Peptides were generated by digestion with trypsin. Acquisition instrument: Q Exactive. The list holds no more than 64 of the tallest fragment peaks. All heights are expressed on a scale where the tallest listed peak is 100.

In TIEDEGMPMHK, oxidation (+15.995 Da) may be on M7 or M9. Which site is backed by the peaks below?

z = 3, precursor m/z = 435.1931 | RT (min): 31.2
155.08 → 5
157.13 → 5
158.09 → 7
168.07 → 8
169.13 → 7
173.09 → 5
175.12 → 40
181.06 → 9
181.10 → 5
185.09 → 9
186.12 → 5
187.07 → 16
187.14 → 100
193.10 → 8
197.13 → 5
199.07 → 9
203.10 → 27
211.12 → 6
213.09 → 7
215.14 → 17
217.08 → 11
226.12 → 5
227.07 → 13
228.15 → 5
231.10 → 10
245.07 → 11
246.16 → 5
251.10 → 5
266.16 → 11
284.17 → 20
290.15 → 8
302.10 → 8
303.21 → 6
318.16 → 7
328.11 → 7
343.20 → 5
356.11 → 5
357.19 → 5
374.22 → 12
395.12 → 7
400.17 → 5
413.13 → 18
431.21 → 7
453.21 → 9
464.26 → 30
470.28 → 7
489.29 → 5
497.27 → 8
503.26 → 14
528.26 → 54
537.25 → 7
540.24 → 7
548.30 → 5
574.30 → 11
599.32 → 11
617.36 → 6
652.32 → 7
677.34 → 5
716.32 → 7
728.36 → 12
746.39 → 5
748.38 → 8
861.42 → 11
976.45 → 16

TIEDEGMPM(ox)HK, with M9 as the site. The assignment to M9 agrees with y3 at 431.21 and y4 at 528.26, while the assignment to M7 does not.

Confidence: 90%
Ions assigned:
187.14,a2
197.13,b2-H2O
215.14,b2
266.16,y2-H2O
284.17,y2
302.10,int DEG
431.21,y3
464.26,y4-CH4SO
528.26,y4
652.32,y6-CH4SO
716.32,y6